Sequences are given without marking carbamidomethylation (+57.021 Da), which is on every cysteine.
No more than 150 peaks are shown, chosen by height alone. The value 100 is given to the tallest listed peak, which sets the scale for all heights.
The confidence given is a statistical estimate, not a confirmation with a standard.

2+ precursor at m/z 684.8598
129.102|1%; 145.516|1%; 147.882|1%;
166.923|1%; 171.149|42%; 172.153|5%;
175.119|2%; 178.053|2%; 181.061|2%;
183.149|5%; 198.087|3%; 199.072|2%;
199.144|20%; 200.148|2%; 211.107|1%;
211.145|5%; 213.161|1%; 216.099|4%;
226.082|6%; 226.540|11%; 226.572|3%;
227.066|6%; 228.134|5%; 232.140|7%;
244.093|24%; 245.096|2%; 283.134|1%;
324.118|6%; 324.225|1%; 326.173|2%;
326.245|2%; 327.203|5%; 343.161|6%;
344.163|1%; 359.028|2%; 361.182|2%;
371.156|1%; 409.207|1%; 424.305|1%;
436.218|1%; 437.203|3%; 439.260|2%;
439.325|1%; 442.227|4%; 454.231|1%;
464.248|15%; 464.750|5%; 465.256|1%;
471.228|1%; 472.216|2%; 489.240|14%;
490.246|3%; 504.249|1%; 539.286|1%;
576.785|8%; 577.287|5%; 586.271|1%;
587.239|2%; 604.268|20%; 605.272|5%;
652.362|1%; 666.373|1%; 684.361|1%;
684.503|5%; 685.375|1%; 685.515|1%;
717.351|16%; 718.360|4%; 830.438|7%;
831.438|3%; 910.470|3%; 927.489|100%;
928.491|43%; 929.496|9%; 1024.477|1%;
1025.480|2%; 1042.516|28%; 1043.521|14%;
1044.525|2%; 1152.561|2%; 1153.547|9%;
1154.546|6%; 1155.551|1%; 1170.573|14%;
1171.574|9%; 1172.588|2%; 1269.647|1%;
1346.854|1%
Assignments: 175.119: y1 | 232.140: y2 | 361.182: y3 | 489.240: y4 | 604.268: y5 | 717.351: y6 | 830.438: y7 | 927.489: y8 | 464.248: y8²⁺ | 1042.516: y9 | 1170.573: y10 | 1269.647: y11 | 199.144: b2 | 327.203: b3 | 442.227: b4 | 539.286: b5 | 652.362: b6 | 471.228: y4-H2O | 472.216: y4-NH3 | 587.239: y5-NH3 | 910.470: y8-NH3 | 1025.480: y9-NH3 | 1152.561: y10-H2O | 1153.547: y10-NH3 | 576.785: y10-H2O²⁺ | 171.149: a2 | 183.149: internal-PL-CO | 211.145: internal-PL | 216.099: internal-QD-CO | 228.134: internal-VQ | 244.093: internal-QD | 324.225: internal-PLI | 326.173: internal-DPL | 343.161: internal-VQD | 454.231: internal-QDPL | 172.153: a2+i | 200.148: b2+i | 245.096: internal-QD+i | 344.163: internal-VQD+i | 464.750: y8²⁺+i | 465.256: y8²⁺+2i | 490.246: y4+i | 577.287: y10-H2O²⁺+i | 605.272: y5+i | 718.360: y6+i | 831.438: y7+i | 928.491: y8+i | 929.496: y8+2i | 1043.521: y9+i | 1044.525: y9+2i | 1154.546: y10-NH3+i | 1155.551: y10-NH3+2i | 1171.574: y10+i | 1172.588: y10+2i
Putative IDs:
#1 VVQDPLIDQEGR (secure, 99%)
PTMs: none | Elemental formula: C58H97N17O21 | Precursor mass error: +0.4 ppm | Matched intensity: 87% | Cleavages seen: 11 of 11

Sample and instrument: Species of origin: Fomitopsis pinicola. Shotgun proteomics compared the brown-rot fungus Fomitopsis pinicola grown in solid-state culture on pine wood under normoxia (air) and anoxia (nitrogen). The aim was to characterise the molecular changes, including wood-degrading enzymes, induced by each atmosphere. Enzyme: trypsin. Measured on Orbitrap Exploris 480.